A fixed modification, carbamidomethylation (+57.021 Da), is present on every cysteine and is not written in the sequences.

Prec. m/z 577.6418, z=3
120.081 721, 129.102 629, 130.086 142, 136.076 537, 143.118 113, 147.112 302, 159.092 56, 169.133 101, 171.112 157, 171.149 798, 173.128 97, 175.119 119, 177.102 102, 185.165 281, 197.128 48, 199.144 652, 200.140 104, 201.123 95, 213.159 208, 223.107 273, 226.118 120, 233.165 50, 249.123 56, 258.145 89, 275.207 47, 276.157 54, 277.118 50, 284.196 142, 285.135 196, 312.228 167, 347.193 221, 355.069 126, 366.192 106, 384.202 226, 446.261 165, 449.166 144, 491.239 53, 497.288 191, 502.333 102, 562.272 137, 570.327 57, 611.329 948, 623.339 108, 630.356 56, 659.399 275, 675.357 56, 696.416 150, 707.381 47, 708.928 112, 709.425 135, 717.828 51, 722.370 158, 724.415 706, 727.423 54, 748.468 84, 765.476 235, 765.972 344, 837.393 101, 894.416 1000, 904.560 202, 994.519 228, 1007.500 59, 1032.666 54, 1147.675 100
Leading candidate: HFVINLIGDFEVAEK
Match confidence: near certain, 99%
Formula: C81H123N19O23
Precursor error: -0.2 ppm
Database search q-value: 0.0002
Protein: Apolipoprotein B-100 (APOB, P04114)
Organism: Homo sapiens
Assignments: 120.08: imm(F), 129.10: y1-H2O, 130.09: y1-NH3, 143.12: internal-IG-CO, 147.11: y1, 171.11: internal-IG, 185.17: internal-VI-CO, 213.16: internal-VI, 249.12: internal-FE-CO, 258.15: y2-H2O, 276.16: y2, 277.12: internal-FE, 284.20: internal-LIG, 285.14: b2, 347.19: y3, 366.19: b3-H2O, 384.20: b3, 446.26: y4, 449.17: internal-GDFE, 497.29: b4, 611.33: b5, 696.42: a6, 707.38: b6-NH3, 722.37: y6, 724.42: b6, 837.39: y7, 894.42: y8, 1007.50: y9

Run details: Source organism: Homo sapiens. The sample: material: depleted plasma; treatment: adalimumab; clinical group: axial spondyloarthritis, non-responder. Proteolytic enzyme: trypsin. MS used: Q Exactive HF.